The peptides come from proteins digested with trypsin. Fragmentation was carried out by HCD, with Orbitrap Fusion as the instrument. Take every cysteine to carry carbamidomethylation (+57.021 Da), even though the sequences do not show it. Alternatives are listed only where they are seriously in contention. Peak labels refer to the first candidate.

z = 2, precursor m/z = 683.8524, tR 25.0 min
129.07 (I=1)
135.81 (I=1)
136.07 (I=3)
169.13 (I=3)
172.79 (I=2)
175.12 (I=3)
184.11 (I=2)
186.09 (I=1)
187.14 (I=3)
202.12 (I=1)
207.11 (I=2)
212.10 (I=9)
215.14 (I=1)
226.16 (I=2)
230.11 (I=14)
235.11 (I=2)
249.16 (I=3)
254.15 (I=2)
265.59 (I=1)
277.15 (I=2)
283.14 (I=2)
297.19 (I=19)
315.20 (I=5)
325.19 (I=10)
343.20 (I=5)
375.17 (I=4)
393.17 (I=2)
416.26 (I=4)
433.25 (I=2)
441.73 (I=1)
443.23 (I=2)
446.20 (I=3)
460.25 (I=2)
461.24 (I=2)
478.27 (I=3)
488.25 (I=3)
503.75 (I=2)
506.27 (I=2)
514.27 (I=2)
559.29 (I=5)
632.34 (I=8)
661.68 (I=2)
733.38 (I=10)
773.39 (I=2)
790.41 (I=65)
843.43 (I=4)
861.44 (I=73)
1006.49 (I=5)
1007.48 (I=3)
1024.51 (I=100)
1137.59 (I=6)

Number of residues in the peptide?
Number of residues: 13.

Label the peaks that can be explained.
y_1 (175.12) | y_3 (416.26) | y_5 (632.34) | y_6 (733.38) | y_7 (790.41) | y_8 (861.44) | y_9 (1024.51) | y_10 (1137.59) | b_3 (230.11) | b_4 (343.20) | b_5 (506.27) | y_7-NH3 (773.39) | y_8-H2O (843.43) | y_9-H2O (1006.49) | y_9-NH3 (1007.48) | y_9-H2O++ (503.75) | b_3-H2O (212.10) | b_4-H2O (325.19) | b_5-H2O (488.25) | b_6-H2O (559.29) | a_3 (202.12) | a_4 (315.20) | a_5 (478.27) | internal TI-CO (187.14) | internal YA-CO (207.11) | internal TI (215.14) | internal YA (235.11) | internal IY-CO (249.16) | internal IY (277.15) | internal YAGT (393.17) | Y immonium (136.07)

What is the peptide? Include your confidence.
AGTIYAGTSEIQR
How sure: firm

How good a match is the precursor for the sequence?
The calculated m/z comes out at 683.8517, for an error of +1.0 ppm.

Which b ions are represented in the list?
b3, b4 and b5.